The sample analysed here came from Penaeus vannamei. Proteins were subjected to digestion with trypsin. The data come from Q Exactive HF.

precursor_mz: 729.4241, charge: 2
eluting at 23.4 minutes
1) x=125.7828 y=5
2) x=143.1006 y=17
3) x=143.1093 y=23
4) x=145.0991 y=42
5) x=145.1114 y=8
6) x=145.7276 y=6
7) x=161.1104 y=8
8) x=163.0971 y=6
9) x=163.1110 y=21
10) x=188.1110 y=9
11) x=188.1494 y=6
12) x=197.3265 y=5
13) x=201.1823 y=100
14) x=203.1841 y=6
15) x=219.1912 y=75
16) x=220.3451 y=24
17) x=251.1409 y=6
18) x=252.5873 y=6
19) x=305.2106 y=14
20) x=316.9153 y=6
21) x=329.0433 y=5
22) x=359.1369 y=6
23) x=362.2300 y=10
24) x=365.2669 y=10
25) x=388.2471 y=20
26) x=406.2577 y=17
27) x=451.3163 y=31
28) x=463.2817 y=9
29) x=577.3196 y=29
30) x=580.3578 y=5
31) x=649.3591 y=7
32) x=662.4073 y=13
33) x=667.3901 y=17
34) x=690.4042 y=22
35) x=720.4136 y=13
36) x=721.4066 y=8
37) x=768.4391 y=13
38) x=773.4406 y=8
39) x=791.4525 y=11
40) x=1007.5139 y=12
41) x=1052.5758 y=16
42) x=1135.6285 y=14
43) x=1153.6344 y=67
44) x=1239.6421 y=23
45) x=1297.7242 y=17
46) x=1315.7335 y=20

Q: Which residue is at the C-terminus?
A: K = lysine.

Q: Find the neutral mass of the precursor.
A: Taking the proton mass 1.00728 off the m/z and then multiplying by 2 gives 1456.834 Da.

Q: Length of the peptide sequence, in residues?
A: The peptide has 8 residues.

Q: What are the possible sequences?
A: (itraq8)-TGNLTSEK(itraq8)
Confidence: very high

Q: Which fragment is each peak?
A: 305.2106 tag ion | 406.2577 b1 | 451.3163 y1 | 463.2817 b2 | 577.3196 b3 | 580.3578 y2 | 662.4073 a4 | 667.3901 y3 | 690.4042 b4 | 720.4136 precursor-H2O++ | 768.4391 y4 | 773.4406 b5-H2O | 791.4525 b5 | 1052.5758 y7

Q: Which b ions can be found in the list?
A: b1, b2, b3, b4 and b5.

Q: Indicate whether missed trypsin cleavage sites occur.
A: None were missed.

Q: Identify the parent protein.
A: Putative myosin heavy chain, non-muscle-like (C7M84_023302, A0A3R7MQU7), residues 467 to 474.